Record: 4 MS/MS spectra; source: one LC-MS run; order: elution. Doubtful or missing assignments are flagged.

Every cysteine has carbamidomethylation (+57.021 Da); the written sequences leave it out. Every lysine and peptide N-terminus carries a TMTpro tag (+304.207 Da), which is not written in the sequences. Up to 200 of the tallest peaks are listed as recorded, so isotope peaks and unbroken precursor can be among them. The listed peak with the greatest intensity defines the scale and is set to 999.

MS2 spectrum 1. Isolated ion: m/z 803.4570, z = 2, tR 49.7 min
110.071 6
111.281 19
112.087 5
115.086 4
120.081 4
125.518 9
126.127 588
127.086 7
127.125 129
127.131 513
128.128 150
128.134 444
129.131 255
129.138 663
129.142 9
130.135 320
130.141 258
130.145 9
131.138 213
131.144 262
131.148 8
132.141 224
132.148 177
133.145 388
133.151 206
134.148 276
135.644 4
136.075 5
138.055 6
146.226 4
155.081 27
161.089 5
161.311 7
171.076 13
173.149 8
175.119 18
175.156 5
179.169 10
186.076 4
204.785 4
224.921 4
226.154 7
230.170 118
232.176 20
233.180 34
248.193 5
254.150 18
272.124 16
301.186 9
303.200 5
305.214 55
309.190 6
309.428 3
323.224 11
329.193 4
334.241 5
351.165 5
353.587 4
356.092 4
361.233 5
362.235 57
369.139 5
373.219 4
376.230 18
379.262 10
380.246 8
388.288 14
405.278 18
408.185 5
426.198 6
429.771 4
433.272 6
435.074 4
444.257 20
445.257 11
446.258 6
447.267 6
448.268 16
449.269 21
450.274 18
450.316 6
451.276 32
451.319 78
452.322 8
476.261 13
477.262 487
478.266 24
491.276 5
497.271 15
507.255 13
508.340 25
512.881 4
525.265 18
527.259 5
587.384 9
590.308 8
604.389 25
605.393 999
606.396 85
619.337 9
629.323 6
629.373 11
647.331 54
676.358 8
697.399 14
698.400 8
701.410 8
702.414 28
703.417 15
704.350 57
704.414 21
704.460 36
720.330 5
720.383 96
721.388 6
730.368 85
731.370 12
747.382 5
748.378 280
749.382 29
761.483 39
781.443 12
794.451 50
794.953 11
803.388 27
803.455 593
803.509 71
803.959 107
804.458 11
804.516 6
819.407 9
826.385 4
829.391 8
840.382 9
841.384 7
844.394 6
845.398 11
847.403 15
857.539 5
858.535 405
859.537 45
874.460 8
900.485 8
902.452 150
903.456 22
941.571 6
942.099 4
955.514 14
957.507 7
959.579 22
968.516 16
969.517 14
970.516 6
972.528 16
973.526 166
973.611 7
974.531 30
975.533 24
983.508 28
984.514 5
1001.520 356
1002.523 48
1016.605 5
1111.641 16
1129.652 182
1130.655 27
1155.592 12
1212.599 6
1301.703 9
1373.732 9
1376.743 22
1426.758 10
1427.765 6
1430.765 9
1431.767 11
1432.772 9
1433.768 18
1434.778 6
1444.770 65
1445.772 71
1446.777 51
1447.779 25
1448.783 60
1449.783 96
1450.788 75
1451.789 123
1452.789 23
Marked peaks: 451.319 is y1 | 508.340 is y2 | 605.393 is y3 | 704.460 is y4 | 761.483 is y5 | 858.535 is y6 | 429.771 is y6^2+ | 959.579 is y7 | 1016.605 is y8 | 1129.652 is y9 | 362.235 is b1 | 477.262 is b2 | 590.308 is b3 | 647.331 is b4 | 748.378 is b5 | 902.452 is b7 | 1001.520 is b8 | 1155.592 is b10 | 587.384 is y3-H2O | 941.571 is y7-H2O | 1111.641 is y9-H2O | 629.323 is b4-H2O | 730.368 is b5-H2O | 983.508 is b8-H2O | 334.241 is a1 | 449.269 is a2 | 619.337 is a4 | 720.383 is a5 | 874.460 is a7 | 973.526 is a8 | 794.451 is precursor-H2O^2+ | 803.455 is precursor^2+ | 127.086 is internal PG-CO | 155.081 is internal PG | 171.076 is internal P[Oxidation]G | 254.150 is internal PGV | 272.124 is internal P[Oxidation]GT | 426.198 is internal P[Oxidation]GTPG | 525.265 is internal P[Oxidation]GTPGV | 305.214 is whole tag | 126.127 is tag reporter | 127.125 is tag reporter | 127.131 is tag reporter | 128.128 is tag reporter | 128.134 is tag reporter | 129.131 is tag reporter | 129.138 is tag reporter | 129.142 is tag reporter | 130.135 is tag reporter | 130.141 is tag reporter | 130.145 is tag reporter | 131.138 is tag reporter | 131.144 is tag reporter | 131.148 is tag reporter | 132.141 is tag reporter | 132.148 is tag reporter | 133.145 is tag reporter | 133.151 is tag reporter | 134.148 is tag reporter | 452.322 is y1 isotope | 478.266 is b2 isotope | 606.396 is y3 isotope | 721.388 is a5 isotope | 731.370 is b5-H2O isotope | 749.382 is b5 isotope | 794.953 is precursor-H2O^2+ isotope | 803.959 is precursor^2+ isotope | 804.458 is precursor^2+ 2nd isotope | 859.537 is y6 isotope | 903.456 is b7 isotope | 974.531 is a8 isotope | 975.533 is a8 2nd isotope | 984.514 is b8-H2O isotope | 1002.523 is b8 isotope | 1130.655 is y9 isotope
Rank 1: GDP[Oxidation]GTPGVPGK
Chance of being right: 0.75
Neutral mass: 1604.899 Da

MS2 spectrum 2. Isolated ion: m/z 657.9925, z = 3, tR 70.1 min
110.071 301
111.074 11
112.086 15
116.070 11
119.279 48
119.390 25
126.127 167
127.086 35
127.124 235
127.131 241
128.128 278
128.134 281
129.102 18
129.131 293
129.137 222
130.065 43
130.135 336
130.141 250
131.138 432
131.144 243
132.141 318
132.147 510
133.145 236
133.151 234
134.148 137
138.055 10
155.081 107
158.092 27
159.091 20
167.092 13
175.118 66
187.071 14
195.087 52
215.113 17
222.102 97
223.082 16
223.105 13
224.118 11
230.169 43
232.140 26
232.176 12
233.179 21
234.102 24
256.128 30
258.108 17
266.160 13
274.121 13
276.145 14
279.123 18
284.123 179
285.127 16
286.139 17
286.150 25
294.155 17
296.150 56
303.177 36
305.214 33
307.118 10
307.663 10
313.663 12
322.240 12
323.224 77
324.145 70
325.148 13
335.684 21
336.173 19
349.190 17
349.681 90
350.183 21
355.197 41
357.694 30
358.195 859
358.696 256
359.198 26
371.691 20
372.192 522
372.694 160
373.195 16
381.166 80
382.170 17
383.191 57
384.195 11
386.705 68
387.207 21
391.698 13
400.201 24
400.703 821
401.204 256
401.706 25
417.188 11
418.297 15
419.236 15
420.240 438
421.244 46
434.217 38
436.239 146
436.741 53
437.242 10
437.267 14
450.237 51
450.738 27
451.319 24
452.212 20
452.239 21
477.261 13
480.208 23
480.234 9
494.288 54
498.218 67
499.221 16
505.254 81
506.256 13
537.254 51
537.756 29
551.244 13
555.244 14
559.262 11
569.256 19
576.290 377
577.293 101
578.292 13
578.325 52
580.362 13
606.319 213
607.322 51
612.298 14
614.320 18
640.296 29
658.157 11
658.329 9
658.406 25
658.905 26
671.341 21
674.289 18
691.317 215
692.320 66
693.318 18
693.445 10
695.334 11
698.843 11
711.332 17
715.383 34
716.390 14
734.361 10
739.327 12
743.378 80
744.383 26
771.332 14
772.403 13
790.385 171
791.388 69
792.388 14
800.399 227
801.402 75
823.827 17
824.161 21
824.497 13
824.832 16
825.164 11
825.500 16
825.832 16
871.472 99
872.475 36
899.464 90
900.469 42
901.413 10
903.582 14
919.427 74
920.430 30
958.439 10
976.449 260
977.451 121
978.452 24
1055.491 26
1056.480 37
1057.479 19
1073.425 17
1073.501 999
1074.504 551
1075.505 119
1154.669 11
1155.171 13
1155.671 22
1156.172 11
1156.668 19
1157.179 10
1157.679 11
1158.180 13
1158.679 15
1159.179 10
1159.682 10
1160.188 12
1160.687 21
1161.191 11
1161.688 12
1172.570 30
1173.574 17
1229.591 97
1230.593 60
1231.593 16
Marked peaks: 175.118 is y1 | 232.140 is y2 | 303.177 is y3 | 434.217 is y4 | 505.254 is y5 | 576.290 is y6 | 691.317 is y7 | 790.385 is y8 | 919.427 is y9 | 976.449 is y10 | 1073.501 is y11 | 537.254 is y11^2+ | 1172.570 is y12 | 1229.591 is y13 | 420.240 is b1 | 606.319 is b2 | 743.378 is b3 | 372.192 is b3^2+ | 800.399 is b4 | 400.703 is b4^2+ | 899.464 is b5 | 450.237 is b5^2+ | 698.843 is b10^2+ | 734.361 is b11^2+ | 158.092 is y1-NH3 | 215.113 is y2-NH3 | 286.150 is y3-NH3 | 417.188 is y4-NH3 | 559.262 is y6-NH3 | 674.289 is y7-NH3 | 901.413 is y9-H2O | 958.439 is y10-H2O | 1055.491 is y11-H2O | 1056.480 is y11-NH3 | 391.698 is b4-H2O^2+ | 578.325 is a2 | 715.383 is a3 | 772.403 is a4 | 871.472 is a5 | 127.086 is internal PG-CO | 155.081 is internal PG | 167.092 is internal HG-CO | 187.071 is internal GQ[Deamidated] | 195.087 is internal HG | 258.108 is internal DAA | 274.121 is internal AAM | 284.123 is internal PGQ[Deamidated] | 286.139 is internal GQ[Deamidated]V | 294.155 is internal HGV | 296.150 is internal WH-CO | 324.145 is internal WH | 381.166 is internal WHG | 383.191 is internal VPGQ[Deamidated] | 480.234 is internal WHGV | 498.218 is internal PGQ[Deamidated]VD | 569.256 is internal PGQ[Deamidated]VDA | 110.071 is immonium H | 112.086 is immonium R-NH3 | 159.091 is immonium W | 305.214 is whole tag | 126.127 is tag reporter | 127.124 is tag reporter | 127.131 is tag reporter | 128.128 is tag reporter | 128.134 is tag reporter | 129.131 is tag reporter | 129.137 is tag reporter | 130.135 is tag reporter | 130.141 is tag reporter | 131.138 is tag reporter | 131.144 is tag reporter | 132.141 is tag reporter | 132.147 is tag reporter | 133.145 is tag reporter | 133.151 is tag reporter | 134.148 is tag reporter | 111.074 is immonium H isotope | 285.127 is internal PGQ[Deamidated] isotope | 325.148 is internal WH isotope | 372.694 is b3^2+ isotope | 373.195 is b3^2+ 2nd isotope | 382.170 is internal WHG isotope | 384.195 is internal VPGQ[Deamidated] isotope | 401.204 is b4^2+ isotope | 401.706 is b4^2+ 2nd isotope | 421.244 is b1 isotope | 450.738 is b5^2+ isotope | 499.221 is internal PGQ[Deamidated]VD isotope | 506.256 is y5 isotope | 537.756 is y11^2+ isotope | 577.293 is y6 isotope | 578.292 is y6 2nd isotope | 607.322 is b2 isotope | 692.320 is y7 isotope | 693.318 is y7 2nd isotope | 716.390 is a3 isotope | 744.383 is b3 isotope | 791.388 is y8 isotope | 792.388 is y8 2nd isotope | 801.402 is b4 isotope | 872.475 is a5 isotope | 900.469 is b5 isotope | 920.430 is y9 isotope | 977.451 is y10 isotope | 978.452 is y10 2nd isotope | 1057.479 is y11-NH3 isotope | 1074.504 is y11 isotope | 1075.505 is y11 2nd isotope | 1173.574 is y12 isotope | 1230.593 is y13 isotope | 1231.593 is y13 2nd isotope
Rank 1: DWHGVPGQ[Deamidated]VDAAMAGR
Chance of being right: 0.99
Calculated monoisotopic mass: 1970.9593 Da | Source protein: Vitronectin (VTN, P04004) | Neutral mass: 1970.956 Da

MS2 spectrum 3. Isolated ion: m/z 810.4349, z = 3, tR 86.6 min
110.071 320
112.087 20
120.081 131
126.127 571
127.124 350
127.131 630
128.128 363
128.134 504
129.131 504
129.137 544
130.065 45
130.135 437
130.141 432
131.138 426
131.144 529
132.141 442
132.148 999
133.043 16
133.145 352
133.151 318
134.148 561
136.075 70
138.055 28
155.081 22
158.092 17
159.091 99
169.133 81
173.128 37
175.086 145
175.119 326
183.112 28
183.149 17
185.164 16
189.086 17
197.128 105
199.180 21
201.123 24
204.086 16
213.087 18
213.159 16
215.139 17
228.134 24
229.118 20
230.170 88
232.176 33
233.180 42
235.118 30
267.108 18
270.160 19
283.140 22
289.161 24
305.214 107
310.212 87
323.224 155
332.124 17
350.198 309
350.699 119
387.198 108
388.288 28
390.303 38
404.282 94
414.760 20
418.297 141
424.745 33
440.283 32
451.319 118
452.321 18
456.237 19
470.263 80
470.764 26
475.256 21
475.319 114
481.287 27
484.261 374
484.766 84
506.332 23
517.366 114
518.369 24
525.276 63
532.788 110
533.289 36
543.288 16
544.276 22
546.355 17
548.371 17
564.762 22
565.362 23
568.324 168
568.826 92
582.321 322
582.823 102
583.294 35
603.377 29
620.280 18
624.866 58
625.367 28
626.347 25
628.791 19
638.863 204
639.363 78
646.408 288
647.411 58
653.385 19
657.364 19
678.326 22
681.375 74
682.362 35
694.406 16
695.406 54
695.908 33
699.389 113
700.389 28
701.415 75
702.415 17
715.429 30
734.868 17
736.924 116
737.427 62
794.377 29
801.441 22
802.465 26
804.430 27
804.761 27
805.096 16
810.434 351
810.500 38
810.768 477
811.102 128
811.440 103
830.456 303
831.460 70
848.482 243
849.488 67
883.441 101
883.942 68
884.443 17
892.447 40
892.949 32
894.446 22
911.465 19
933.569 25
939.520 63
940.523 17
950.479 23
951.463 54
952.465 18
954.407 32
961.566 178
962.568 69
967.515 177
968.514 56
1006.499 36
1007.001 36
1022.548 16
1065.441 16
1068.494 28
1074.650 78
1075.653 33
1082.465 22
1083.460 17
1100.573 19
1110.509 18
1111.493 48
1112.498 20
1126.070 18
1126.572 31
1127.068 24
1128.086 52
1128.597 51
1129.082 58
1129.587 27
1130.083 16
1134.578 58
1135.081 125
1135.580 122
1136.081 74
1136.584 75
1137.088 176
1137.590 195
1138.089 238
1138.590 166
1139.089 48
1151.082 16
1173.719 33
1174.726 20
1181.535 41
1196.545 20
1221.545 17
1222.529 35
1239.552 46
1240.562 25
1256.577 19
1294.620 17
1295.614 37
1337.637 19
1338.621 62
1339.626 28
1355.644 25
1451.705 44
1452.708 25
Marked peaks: 175.119 is y1 | 387.198 is y3 | 699.389 is y6 | 350.198 is y6^2+ | 911.465 is y8 | 456.237 is y8^2+ | 564.762 is y10^2+ | 1256.577 is y11 | 628.791 is y11^2+ | 1355.644 is y12 | 678.326 is y12^2+ | 734.868 is y13^2+ | 892.447 is y15^2+ | 1006.499 is y17^2+ | 418.297 is b1 | 517.366 is b2 | 646.408 is b3 | 848.482 is b4 | 961.566 is b5 | 1074.650 is b6 | 1173.719 is b7 | 1128.086 is b17^2+ | 158.092 is y1-NH3 | 583.294 is y5-NH3 | 681.375 is y6-H2O | 682.362 is y6-NH3 | 894.446 is y8-NH3 | 950.479 is y9-H2O | 951.463 is y9-NH3 | 1110.509 is y10-H2O | 1111.493 is y10-NH3 | 1239.552 is y11-NH3 | 620.280 is y11-NH3^2+ | 1337.637 is y12-H2O | 1338.621 is y12-NH3 | 1451.705 is y13-NH3 | 883.441 is y15-H2O^2+ | 390.303 is a1 | 933.569 is a5 | 804.430 is precursor-H2O^3+ | 810.434 is precursor^3+ | 525.276 is internal PDVGR | 544.276 is internal VEW[Oxidation]I | 112.087 is immonium R-NH3 | 133.043 is immonium C(cam) | 159.091 is immonium W | 305.214 is whole tag | 126.127 is tag reporter | 127.124 is tag reporter | 127.131 is tag reporter | 128.128 is tag reporter | 128.134 is tag reporter | 129.131 is tag reporter | 129.137 is tag reporter | 130.135 is tag reporter | 130.141 is tag reporter | 131.138 is tag reporter | 131.144 is tag reporter | 132.141 is tag reporter | 132.148 is tag reporter | 133.145 is tag reporter | 133.151 is tag reporter | 134.148 is tag reporter | 350.699 is y6^2+ isotope | 518.369 is b2 isotope | 647.411 is b3 isotope | 700.389 is y6 isotope | 804.761 is precursor-H2O^3+ isotope | 805.096 is precursor-H2O^3+ 2nd isotope | 810.768 is precursor^3+ isotope | 811.102 is precursor^3+ 2nd isotope | 811.440 is precursor^3+ 3rd isotope | 849.488 is b4 isotope | 883.942 is y15-H2O^2+ isotope | 884.443 is y15-H2O^2+ 2nd isotope | 892.949 is y15^2+ isotope | 952.465 is y9-NH3 isotope | 962.568 is b5 isotope | 1007.001 is y17^2+ isotope | 1075.653 is b6 isotope | 1112.498 is y10-NH3 isotope | 1128.597 is b17^2+ isotope | 1174.726 is b7 isotope | 1240.562 is y11-NH3 isotope | 1339.626 is y12-NH3 isotope | 1452.708 is y13-NH3 isotope
Rank 1: LVEW[Oxidation]IIVQCGPDVGRPDR
Chance of being right: 0.90
Calculated monoisotopic mass: 2428.2858 Da | Source protein: Transgelin (TAGLN, Q01995) | Neutral mass: 2428.283 Da

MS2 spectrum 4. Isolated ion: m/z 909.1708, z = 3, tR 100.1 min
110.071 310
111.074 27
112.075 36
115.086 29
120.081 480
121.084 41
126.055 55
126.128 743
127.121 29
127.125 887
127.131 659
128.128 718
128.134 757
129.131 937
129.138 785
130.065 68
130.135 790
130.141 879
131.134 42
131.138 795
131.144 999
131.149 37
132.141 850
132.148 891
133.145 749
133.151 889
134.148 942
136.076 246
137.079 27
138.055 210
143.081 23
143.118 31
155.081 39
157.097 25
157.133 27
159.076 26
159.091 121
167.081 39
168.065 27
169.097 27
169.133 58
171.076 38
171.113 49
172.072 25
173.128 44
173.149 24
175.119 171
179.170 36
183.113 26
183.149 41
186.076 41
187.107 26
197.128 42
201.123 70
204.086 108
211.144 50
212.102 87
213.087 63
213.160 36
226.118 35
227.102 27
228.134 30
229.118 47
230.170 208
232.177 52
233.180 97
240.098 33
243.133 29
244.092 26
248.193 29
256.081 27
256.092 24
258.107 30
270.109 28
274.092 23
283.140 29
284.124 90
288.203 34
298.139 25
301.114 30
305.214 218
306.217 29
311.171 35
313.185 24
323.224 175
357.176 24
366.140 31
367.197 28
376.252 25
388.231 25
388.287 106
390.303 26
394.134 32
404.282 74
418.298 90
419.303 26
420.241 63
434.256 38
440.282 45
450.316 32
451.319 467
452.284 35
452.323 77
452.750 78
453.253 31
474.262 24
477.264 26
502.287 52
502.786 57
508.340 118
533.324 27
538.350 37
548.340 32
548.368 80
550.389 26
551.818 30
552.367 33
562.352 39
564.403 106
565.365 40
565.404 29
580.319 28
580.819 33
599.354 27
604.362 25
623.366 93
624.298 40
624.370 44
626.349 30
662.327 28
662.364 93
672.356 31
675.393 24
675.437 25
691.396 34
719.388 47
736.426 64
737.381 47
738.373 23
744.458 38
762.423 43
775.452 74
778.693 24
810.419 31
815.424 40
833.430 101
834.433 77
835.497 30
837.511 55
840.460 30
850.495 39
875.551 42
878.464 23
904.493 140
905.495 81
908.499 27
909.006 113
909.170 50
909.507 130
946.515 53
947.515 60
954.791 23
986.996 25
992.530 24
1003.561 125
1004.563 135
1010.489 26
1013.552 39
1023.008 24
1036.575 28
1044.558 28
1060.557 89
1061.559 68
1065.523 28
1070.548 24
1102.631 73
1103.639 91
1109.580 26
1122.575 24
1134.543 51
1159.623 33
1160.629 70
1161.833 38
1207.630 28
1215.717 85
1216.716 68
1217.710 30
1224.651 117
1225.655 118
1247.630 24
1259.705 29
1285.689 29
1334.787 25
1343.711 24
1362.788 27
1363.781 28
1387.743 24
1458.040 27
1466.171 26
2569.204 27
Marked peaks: 451.319 is y1 | 508.340 is y2 | 623.366 is y3 | 850.495 is y5 | 1013.552 is y6 | 1224.651 is y8 | 420.241 is b1 | 533.324 is b2 | 662.364 is b3 | 775.452 is b4 | 904.493 is b5 | 1003.561 is b6 | 1102.631 is b7 | 1215.717 is b8 | 1362.788 is b9 | 1207.630 is y8-NH3 | 1334.787 is a9 | 908.499 is precursor^3+ | 110.071 is immonium H | 120.081 is immonium F | 136.076 is immonium Y | 305.214 is whole tag | 126.128 is tag reporter | 127.121 is tag reporter | 127.125 is tag reporter | 127.131 is tag reporter | 128.128 is tag reporter | 128.134 is tag reporter | 129.131 is tag reporter | 129.138 is tag reporter | 130.135 is tag reporter | 130.141 is tag reporter | 131.134 is tag reporter | 131.138 is tag reporter | 131.144 is tag reporter | 131.149 is tag reporter | 132.141 is tag reporter | 132.148 is tag reporter | 133.145 is tag reporter | 133.151 is tag reporter | 134.148 is tag reporter | 111.074 is immonium H isotope | 121.084 is immonium F isotope | 137.079 is immonium Y isotope | 306.217 is whole tag isotope | 452.323 is y1 isotope | 624.370 is y3 isotope | 905.495 is b5 isotope | 1004.563 is b6 isotope | 1103.639 is b7 isotope | 1216.716 is b8 isotope | 1217.710 is b8 2nd isotope | 1225.655 is y8 isotope | 1363.781 is b9 isotope
Rank 1: DLEIEVVLFHPNYNIN[Deamidated]GK picked at isotope +2
Chance of being right: 0.90
Calculated monoisotopic mass: 2722.4827 Da | Source protein: Complement factor B (CFB, P00751) | Neutral mass: 2724.491 Da (M+2 peak)

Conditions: Sample: Homo sapiens. Digestion protease: trypsin. Mass spectrometer: Orbitrap Exploris 480. Fragmentation method: HCD.